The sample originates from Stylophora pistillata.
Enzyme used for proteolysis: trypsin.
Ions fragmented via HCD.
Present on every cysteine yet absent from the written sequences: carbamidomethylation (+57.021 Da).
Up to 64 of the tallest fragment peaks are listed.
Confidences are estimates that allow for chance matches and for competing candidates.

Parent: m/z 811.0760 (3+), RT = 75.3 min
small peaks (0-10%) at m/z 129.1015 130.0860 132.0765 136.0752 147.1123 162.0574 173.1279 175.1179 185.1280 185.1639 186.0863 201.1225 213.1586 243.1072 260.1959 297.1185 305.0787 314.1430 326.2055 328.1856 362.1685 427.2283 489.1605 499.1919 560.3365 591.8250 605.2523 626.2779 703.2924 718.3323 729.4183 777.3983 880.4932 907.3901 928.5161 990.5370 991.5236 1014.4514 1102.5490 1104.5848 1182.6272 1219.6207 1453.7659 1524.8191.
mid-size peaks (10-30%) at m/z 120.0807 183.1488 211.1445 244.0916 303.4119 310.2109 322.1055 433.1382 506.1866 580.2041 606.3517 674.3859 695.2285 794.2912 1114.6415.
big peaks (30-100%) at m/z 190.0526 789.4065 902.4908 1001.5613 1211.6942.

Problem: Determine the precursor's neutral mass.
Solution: 2430.206 Da, which is the difference m/z − 1.00728 multiplied by 3.

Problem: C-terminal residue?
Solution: Residue: lysine (K).

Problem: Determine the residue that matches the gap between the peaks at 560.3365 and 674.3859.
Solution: The gap equals 114.0494 and corresponds to asparagine (N), which has a residue mass of 114.0429.

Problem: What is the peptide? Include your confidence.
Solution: (+42.01)-M(+15.99)DQFDVIANQPIVIDNGSGVIK
Match confidence: 99%

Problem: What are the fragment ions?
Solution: 120.08 -> immonium F, 129.10 -> y_1-H2O, 130.09 -> y_1-NH3, 147.11 -> y_1, 162.06 -> a_1, 183.15 -> internal-PI-CO, 185.13 -> internal-IA, 185.16 -> internal-VI-CO, 186.09 -> internal-AN, 190.05 -> b_1, 211.14 -> internal-PI, 213.16 -> internal-VI, 243.11 -> internal-NQ, 244.09 -> internal-DQ, 260.20 -> y_2, 305.08 -> b_2, 310.21 -> internal-PIV, 314.14 -> internal-ANQ, 328.19 -> internal-DVI, 362.17 -> internal-FDV, 427.23 -> internal-IANQ, 433.14 -> b_3, 506.19 -> internal-DQFD, 560.34 -> y_6, 580.20 -> b_4, 606.35 -> y_12(2+), 674.39 -> y_7, 695.23 -> b_5, 789.41 -> y_8, 902.49 -> y_9, 907.39 -> b_7, 991.52 -> y_19-NH3(2+), 1001.56 -> y_10, 1114.64 -> y_11, 1211.69 -> y_12, 1524.82 -> y_15

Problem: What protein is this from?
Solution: Alpha-centractin (Actr1a, A0A2B4SVY6), residues 1 to 22.

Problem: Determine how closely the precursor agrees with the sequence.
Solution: Compared with the calculated m/z (811.0773), the error amounts to -1.6 ppm.